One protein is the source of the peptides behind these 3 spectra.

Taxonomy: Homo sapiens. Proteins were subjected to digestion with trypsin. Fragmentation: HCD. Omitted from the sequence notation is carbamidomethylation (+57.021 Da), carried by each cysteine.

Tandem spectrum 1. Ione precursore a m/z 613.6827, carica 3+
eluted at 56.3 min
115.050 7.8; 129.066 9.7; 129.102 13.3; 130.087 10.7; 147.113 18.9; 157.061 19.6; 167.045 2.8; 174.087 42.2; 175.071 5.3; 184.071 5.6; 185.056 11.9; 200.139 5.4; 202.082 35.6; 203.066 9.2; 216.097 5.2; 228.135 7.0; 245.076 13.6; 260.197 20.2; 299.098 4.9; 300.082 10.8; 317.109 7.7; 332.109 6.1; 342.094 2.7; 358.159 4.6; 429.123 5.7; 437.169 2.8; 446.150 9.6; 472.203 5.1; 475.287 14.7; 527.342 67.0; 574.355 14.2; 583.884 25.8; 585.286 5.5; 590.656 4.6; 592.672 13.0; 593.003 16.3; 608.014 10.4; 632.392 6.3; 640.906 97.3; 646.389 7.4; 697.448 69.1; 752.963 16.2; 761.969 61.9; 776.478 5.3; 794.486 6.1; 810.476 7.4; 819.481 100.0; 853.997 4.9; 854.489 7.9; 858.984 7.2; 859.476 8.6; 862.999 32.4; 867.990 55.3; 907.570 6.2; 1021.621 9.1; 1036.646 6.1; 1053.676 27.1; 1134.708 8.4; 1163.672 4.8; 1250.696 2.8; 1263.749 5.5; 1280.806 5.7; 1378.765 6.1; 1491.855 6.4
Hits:
- NSDEINIPRLIVSQLK | almost certain
Annotated peaks:
115.050 7.8 (unknown); 129.066 9.7 (unknown); 129.102 13.3 (y1-18); 130.087 10.7 (y1-17); 147.113 18.9 (y1); 157.061 19.6 (unknown); 167.045 2.8 (unknown); 174.087 42.2 (a2); 175.071 5.3 (int. SD-28); 184.071 5.6 (b2-18); 185.056 11.9 (b2-17); 200.139 5.4 (int. IN-28); 202.082 35.6 (b2); 203.066 9.2 (int. SD); 216.097 5.2 (int. SQ); 228.135 7.0 (int. IN); 245.076 13.6 (int. DE); 260.197 20.2 (y2); 299.098 4.9 (b3-18); 300.082 10.8 (b3-17); 317.109 7.7 (b3); 332.109 6.1 (int. SDE); 342.094 2.7 (unknown); 358.159 4.6 (int. DEI); 429.123 5.7 (b4-17); 437.169 2.8 (unknown); 446.150 9.6 (b4); 472.203 5.1 (int. DEIN); 475.287 14.7 (y4); 527.342 67.0 (y9(2+)); 574.355 14.2 (y5); 583.884 25.8 (y10(2+)); 585.286 5.5 (unknown); 590.656 4.6 (unknown); 592.672 13.0 (unknown); 593.003 16.3 (unknown); 608.014 10.4 (unknown); 632.392 6.3 (y11-17(2+)); 640.906 97.3 (y11(2+)); 646.389 7.4 (unknown); 697.448 69.1 (y12(2+)); 752.963 16.2 (y13-18(2+)); 761.969 61.9 (y13(2+)); 776.478 5.3 (unknown); 794.486 6.1 (unknown); 810.476 7.4 (y14-18(2+)); 819.481 100.0 (y14(2+)); 853.997 4.9 (y15-18(2+)); 854.489 7.9 (y15-17(2+)); 858.984 7.2 (unknown); 859.476 8.6 (unknown); 862.999 32.4 (y15(2+)); 867.990 55.3 (unknown); 907.570 6.2 (unknown); 1021.621 9.1 (unknown); 1036.646 6.1 (y9-17); 1053.676 27.1 (y9); 1134.708 8.4 (unknown); 1163.672 4.8 (unknown); 1250.696 2.8 (unknown); 1263.749 5.5 (unknown); 1280.806 5.7 (y11); 1378.765 6.1 (unknown); 1491.855 6.4 (unknown)

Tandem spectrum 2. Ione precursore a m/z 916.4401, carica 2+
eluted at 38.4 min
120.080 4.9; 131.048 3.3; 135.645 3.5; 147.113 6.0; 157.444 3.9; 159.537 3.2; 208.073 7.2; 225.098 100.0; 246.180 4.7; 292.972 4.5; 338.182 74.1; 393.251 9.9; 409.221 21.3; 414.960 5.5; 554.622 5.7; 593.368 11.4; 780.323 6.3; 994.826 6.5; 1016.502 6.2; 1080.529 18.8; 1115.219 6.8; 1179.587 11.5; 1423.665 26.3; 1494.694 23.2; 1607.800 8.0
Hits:
- SHIAN[Deamidated]EVEENDSIFVK | almost certain
Annotated peaks:
120.080 4.9 (immonium F); 131.048 3.3 (unknown); 135.645 3.5 (unknown); 147.113 6.0 (y1); 157.444 3.9 (unknown); 159.537 3.2 (unknown); 208.073 7.2 (unknown); 225.098 100.0 (b2); 246.180 4.7 (y2); 292.972 4.5 (unknown); 338.182 74.1 (b3); 393.251 9.9 (y3); 409.221 21.3 (b4); 414.960 5.5 (unknown); 554.622 5.7 (unknown); 593.368 11.4 (y5); 780.323 6.3 (unknown); 994.826 6.5 (unknown); 1016.502 6.2 (unknown); 1080.529 18.8 (y9); 1115.219 6.8 (unknown); 1179.587 11.5 (y10); 1423.665 26.3 (y12); 1494.694 23.2 (y13); 1607.800 8.0 (y14)

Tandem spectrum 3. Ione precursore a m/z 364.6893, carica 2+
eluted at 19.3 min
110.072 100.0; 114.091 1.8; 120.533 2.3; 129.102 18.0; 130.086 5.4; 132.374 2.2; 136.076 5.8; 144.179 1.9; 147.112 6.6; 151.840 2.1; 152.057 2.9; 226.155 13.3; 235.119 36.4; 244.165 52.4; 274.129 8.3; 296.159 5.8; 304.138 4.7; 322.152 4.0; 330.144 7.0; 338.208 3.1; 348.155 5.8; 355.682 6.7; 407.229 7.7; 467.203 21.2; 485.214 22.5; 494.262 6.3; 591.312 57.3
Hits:
- HPSYPK | almost certain
Annotated peaks:
110.072 100.0 (immonium H); 114.091 1.8 (unknown); 120.533 2.3 (unknown); 129.102 18.0 (y1-18); 130.086 5.4 (y1-17); 132.374 2.2 (unknown); 136.076 5.8 (immonium Y); 144.179 1.9 (unknown); 147.112 6.6 (y1); 151.840 2.1 (unknown); 152.057 2.9 (unknown); 226.155 13.3 (y2-18); 235.119 36.4 (b2); 244.165 52.4 (y2); 274.129 8.3 (unknown); 296.159 5.8 (y5(2+)); 304.138 4.7 (b3-18); 322.152 4.0 (b3); 330.144 7.0 (int. PSY-18); 338.208 3.1 (unknown); 348.155 5.8 (int. PSY); 355.682 6.7 (parent-18(2+)); 407.229 7.7 (y3); 467.203 21.2 (b4-18); 485.214 22.5 (b4); 494.262 6.3 (y4); 591.312 57.3 (y5)

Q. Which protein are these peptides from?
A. Fanconi anemia group D2 protein (FANCD2, Q9BXW9).

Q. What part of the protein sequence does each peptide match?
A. SHIANEVEENDSIFVK (35-50), HPSYPK (86-91), NSDEINIPRLIVSQLK (166-181).

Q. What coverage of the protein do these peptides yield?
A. They cover 38 of 1451 residues (3%).